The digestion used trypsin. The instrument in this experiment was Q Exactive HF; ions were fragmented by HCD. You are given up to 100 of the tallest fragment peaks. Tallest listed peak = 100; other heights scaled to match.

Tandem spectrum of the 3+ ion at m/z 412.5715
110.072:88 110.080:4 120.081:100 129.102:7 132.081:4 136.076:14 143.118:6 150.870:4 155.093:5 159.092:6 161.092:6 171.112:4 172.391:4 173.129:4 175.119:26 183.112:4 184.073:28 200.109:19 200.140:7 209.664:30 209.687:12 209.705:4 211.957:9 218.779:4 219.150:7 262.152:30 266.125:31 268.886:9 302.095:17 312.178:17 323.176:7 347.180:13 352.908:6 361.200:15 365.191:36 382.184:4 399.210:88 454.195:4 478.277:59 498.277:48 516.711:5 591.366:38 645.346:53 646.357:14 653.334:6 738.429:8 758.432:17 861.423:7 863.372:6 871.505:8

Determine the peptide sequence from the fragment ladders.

Neutral mass 1234.693 Da (precursor m/z 412.5715, 3+).

For the y series, read from the C-terminus and start from water plus a proton (19.018):
y1 175.119: +156.101 = R
y2 262.152: +87.033 = S
y3 399.210: +137.058 = H
y4 498.277: +99.067 = V
y5 645.346: +147.069 = F
y6 758.432: +113.086 = L/I
y7 871.505: +113.073 = L/I
Gap between the last y ion and the whole peptide (MH+): 364.19 = a gap, left open

b ions: N-terminus first, starting mass one proton (1.007):
b2 266.125: +265.118 = possibly H + Q (order not shown)
b3 365.191: +99.066 = V
b4 478.277: +113.086 = L/I
b5 591.366: +113.089 = L/I
b6 738.429: +147.063 = F

That gives [265.118]VLLFVHSR; these steps do not settle the rest. Leu and Ile weigh the same, so both are written L.

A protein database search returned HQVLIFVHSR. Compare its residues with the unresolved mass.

The gap of 265.118 is HQ, calculated 265.117.
Its calculated mass is 1234.693 Da, and the precursor gives 1234.693.

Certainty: confident
Peak identities: y1+ = 175.12, y2+ = 262.15, y3+ = 399.21, y3++ = 200.11, y4+ = 498.28, y5+ = 645.35, y5++ = 323.18, y6+ = 758.43, y7+ = 871.51, b2+ = 266.13, b3+ = 365.19, b4+ = 478.28, b5+ = 591.37, b6+ = 738.43, y3-NH3+ = 382.18, b3-H2O+ = 347.18, b6-NH3++ = 361.20, immonium H = 110.07, immonium F = 120.08